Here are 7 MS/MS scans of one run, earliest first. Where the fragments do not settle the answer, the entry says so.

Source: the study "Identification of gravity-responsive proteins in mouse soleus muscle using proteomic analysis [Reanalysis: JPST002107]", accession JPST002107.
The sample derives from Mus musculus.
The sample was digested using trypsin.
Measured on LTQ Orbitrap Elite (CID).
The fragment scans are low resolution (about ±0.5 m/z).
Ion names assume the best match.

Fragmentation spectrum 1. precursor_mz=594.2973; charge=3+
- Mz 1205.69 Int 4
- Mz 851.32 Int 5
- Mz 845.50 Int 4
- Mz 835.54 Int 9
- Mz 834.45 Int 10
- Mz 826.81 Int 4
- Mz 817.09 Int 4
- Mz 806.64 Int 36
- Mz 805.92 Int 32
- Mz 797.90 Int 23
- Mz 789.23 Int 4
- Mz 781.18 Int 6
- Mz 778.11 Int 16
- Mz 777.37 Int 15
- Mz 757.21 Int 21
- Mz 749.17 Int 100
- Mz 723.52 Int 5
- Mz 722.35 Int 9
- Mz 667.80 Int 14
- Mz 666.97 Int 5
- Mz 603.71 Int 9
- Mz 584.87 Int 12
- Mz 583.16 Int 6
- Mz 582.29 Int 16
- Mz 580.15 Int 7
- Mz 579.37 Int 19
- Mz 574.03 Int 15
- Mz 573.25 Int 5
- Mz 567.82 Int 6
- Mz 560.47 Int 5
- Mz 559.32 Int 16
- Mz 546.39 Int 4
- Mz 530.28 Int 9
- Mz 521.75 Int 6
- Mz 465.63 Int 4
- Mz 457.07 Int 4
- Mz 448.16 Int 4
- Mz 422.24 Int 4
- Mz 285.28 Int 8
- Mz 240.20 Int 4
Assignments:
559.32	y5
722.35	y6 +Y
851.32	y7 +E
1205.69	y10 +PQE
603.71	y10 2+
667.80	y11 2+ +K
749.17	y12 2+ +Y
805.92	y13 2+ +N
285.28	b2 +[Carbamidomethyl]-LN
448.16	b3 +Y
465.63	b7 2+
530.28	b8 2+ +E
834.45	y7-NH3
560.47	y5 iso1
723.52	y6 iso1
Best hit: [Carbamidomethyl]-LNYKPQEEYPDLSK [leaning]

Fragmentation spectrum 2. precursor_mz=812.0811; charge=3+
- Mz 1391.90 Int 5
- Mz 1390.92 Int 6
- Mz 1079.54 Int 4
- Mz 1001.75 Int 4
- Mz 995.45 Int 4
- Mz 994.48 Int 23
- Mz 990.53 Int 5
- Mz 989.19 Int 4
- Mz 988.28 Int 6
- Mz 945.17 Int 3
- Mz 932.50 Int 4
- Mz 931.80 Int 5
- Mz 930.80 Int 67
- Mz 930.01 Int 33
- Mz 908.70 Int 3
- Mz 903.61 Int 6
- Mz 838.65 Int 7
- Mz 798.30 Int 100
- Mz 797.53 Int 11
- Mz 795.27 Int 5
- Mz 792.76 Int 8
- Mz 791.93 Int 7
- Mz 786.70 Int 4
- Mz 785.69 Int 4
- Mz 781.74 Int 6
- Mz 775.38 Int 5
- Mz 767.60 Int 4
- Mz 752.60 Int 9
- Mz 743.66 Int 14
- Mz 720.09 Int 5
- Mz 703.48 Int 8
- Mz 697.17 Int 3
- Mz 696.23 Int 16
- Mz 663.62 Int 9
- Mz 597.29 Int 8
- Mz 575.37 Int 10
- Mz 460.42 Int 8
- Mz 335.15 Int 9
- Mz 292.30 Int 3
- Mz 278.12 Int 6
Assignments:
460.42	y4
575.37	y5 +D
703.48	y6 +K
903.61	y8 +SL
696.23	y12 2+
752.60	y13 2+ +L
930.01	y16 2+ +PEE
994.48	y17 2+ +K
278.12	b2 +[Carbamyl]-YA
335.15	b3 +G
930.80	b16 2+
988.28	b17 2+ +D
743.66	y20 3+ or y13-H2O 2+
Best hit: [Carbamyl]-YAGLKPEELPTC[Carbamidomethyl]ESLKDTIAR [fairly confident]
Precursor mass error: +0.2 ppm
Organism: Mus musculus

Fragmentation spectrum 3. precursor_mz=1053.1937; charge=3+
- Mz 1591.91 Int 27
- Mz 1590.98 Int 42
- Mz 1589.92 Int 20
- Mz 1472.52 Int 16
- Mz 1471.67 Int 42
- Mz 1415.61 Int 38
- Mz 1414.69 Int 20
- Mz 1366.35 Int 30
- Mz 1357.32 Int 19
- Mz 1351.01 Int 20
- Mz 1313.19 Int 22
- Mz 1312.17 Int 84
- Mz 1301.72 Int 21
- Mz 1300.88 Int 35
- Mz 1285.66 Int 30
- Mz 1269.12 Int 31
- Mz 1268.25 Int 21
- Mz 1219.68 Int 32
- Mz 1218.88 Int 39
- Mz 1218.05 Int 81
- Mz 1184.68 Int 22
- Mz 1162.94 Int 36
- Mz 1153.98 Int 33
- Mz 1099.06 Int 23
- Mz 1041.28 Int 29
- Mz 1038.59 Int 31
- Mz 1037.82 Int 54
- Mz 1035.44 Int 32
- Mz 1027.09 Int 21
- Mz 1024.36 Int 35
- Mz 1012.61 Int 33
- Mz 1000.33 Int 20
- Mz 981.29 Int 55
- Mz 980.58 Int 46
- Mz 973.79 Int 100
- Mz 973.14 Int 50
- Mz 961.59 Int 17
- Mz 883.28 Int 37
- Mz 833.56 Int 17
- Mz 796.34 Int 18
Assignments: no assignments
Best hit: unidentified

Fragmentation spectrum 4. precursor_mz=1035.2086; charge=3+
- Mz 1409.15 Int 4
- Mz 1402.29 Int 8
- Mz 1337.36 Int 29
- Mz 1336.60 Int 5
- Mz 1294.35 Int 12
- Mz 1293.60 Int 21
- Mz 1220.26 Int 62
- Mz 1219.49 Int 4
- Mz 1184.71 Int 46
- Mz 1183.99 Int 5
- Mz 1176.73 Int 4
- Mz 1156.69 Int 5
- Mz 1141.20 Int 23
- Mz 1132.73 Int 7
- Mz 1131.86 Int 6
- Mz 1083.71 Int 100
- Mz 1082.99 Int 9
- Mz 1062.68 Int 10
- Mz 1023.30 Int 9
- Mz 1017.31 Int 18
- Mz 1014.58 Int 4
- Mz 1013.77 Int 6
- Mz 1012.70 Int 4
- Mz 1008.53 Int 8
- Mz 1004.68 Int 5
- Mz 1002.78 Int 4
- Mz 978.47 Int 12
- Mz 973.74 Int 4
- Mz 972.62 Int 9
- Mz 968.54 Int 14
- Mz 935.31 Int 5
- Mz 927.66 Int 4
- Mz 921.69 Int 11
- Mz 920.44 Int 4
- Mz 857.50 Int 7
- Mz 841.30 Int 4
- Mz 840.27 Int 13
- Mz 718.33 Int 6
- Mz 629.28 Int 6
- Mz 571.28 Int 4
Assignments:
571.28	y5
978.47	y17 2+
1083.71	y19 2+ +PI
1141.20	y20 2+ +D
1184.71	y21 2+ +S
1220.26	y22 2+ +A
1293.60	y23 2+ +F
1337.36	y24 2+ +S
968.54	y26 3+ +TE
718.33	b7-H2O
920.44	b9-H2O
1017.31	b10-H2O
840.27	y15 2+ or y7-H2O
Best hit: EATESFASDPILYRPVAVALDTK[Carboxymethyl]GPEIR [doubtful]

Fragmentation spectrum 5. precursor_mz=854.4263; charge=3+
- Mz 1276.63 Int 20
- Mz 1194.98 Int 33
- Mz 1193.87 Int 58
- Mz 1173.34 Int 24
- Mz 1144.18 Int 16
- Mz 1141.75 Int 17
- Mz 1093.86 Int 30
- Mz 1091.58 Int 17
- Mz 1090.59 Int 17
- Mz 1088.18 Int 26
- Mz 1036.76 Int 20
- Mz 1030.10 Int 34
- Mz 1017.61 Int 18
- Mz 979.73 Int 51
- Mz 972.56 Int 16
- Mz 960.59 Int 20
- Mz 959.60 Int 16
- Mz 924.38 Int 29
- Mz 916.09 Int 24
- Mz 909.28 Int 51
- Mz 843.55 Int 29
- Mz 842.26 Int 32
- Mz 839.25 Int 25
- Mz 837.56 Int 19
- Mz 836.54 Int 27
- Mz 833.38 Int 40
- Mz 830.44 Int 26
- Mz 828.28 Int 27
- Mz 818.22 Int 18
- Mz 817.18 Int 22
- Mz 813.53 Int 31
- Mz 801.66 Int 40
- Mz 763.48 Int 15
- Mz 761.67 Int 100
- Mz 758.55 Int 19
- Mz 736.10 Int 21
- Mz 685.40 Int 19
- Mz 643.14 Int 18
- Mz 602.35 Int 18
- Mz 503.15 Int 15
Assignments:
503.15	y4
602.35	y5 +V
830.44	y7 +DI
959.60	y8 +E
1090.59	y9 +M
1276.63	y11 +GE
801.66	b14 2+
1030.10	b18 2+
1093.86	b19 2+ +Q
1193.87	b21 2+ +EA
1144.18	y20-H2O 2+
924.38	y16 2+ or b16 2+
Best hit: KKLETDISQ[Deamidated]IQGEMEDIVQEAR [tentative]; or KKLETDISQIQ[Deamidated]GEMEDIVQEAR [doubtful]; or KKLETDISQIQGEMEDIVQEAR with an M+1 precursor [doubtful]

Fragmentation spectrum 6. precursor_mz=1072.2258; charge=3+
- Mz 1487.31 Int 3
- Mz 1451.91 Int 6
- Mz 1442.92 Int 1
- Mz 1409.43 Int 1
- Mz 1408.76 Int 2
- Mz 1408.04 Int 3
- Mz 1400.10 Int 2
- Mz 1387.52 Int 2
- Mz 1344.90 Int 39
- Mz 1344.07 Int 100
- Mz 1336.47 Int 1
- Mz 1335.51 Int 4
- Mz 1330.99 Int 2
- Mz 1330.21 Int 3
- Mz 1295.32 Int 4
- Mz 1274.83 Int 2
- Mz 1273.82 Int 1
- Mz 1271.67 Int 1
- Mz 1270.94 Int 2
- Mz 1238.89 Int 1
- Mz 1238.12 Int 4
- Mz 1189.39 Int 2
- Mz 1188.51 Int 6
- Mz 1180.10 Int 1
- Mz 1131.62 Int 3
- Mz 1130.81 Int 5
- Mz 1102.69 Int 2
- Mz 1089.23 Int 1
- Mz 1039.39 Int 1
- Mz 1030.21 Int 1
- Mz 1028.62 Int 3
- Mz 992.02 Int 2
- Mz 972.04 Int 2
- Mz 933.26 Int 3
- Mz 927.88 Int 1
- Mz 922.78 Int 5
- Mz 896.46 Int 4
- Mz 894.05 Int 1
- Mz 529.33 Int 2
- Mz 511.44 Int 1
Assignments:
922.78	y17 2+
1028.62	y19 2+ +LV
1130.81	y21 2+ +GF
1188.51	y22 2+ +D
1238.12	y23 2+ +V
1295.32	y24 2+ +D
1344.07	y25 2+ +P
896.46	y25 3+
1408.04	y26 2+ +Q
Best hit: ELASQPDVDGFLVGGASLK[Carbamidomethyl]PEFVDIINAKQ [doubtful]; or ELASQPDVDGFLVGGASLKPEFVDIINAK[Carbamidomethyl]Q [doubtful]

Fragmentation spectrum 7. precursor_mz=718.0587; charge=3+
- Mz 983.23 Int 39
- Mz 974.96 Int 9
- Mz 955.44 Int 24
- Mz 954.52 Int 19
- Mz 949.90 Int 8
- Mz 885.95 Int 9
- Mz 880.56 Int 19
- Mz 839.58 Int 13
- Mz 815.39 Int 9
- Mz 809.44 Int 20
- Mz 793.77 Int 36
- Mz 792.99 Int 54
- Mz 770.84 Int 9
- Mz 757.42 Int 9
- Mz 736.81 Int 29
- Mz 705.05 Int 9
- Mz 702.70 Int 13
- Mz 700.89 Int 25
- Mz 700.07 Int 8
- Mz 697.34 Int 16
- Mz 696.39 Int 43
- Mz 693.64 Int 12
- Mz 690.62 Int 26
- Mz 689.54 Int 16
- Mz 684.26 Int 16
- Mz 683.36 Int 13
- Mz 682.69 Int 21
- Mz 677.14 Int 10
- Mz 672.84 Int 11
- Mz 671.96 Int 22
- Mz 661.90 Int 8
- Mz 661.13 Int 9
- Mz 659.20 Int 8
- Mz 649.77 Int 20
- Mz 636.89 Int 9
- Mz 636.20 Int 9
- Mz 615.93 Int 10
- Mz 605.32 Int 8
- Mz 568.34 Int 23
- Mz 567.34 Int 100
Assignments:
567.34	y5
696.39	y6 +E
809.44	y7 +L
880.56	y8 +A
689.54	y13 2+
671.96	b13 2+
792.99	b15 2+ +LE
954.52	b18 2+ +PPE
757.42	b7-NH3
568.34	y5 iso1
697.34	y6 iso1
Best hit: GLKNVFDEAILAALEPPEPK with an M+1 precursor [leaning]; or GLKN[Deamidated]VFDEAILAALEPPEPK [doubtful]